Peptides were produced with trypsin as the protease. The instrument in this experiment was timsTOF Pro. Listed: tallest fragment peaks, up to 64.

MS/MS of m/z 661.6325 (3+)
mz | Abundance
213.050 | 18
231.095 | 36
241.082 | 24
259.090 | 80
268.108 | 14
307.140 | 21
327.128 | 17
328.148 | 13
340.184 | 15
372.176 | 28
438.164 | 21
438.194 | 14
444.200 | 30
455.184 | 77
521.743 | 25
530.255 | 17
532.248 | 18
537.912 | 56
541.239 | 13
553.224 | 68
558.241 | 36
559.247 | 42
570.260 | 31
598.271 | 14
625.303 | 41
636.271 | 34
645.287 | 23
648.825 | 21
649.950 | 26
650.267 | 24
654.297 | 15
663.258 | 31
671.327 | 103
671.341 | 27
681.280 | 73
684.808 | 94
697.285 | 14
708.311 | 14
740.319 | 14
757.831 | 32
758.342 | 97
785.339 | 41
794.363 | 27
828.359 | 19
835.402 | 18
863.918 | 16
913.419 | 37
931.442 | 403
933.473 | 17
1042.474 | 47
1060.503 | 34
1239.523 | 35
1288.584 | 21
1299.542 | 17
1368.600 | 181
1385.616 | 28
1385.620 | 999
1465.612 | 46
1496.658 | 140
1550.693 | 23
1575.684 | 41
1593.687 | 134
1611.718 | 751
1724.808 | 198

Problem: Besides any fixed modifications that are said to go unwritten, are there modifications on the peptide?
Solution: Yes, namely carbamidomethylation on C15.

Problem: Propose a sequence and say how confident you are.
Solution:
- EELPEPNDQPYINHC(+57.02)K	99%

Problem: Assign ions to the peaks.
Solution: 231.095 [a2] | 241.082 [b2-H2O] | 259.090 [b2] | 307.140 [y2] | 327.128 [int PND] | 340.184 [int ELP] | 372.176 [b3] | 438.194 [int PEPN] | 444.200 [y3] | 455.184 [int PNDQ] | 521.743 [y8-NH3++] | 530.255 [y8++] | 537.912 [y13+++] | 553.224 [int PEPND] | 558.241 [y4] | 598.271 [b5] | 625.303 [int PYINH] | 636.271 [y10-NH3++] | 654.297 [y5-NH3] | 671.327 [y5] | 681.280 [int PEPNDQ] | 684.808 [y11-NH3++] | 757.831 [y12++] | 785.339 [int PYINHC(+57.02)] | 931.442 [y7] | 1042.474 [y8-NH3] | 1288.584 [y10] | 1368.600 [y11-NH3] | 1385.620 [y11] | 1496.658 [y12-H2O] | 1593.687 [y13-H2O] | 1611.718 [y13] | 1724.808 [y14]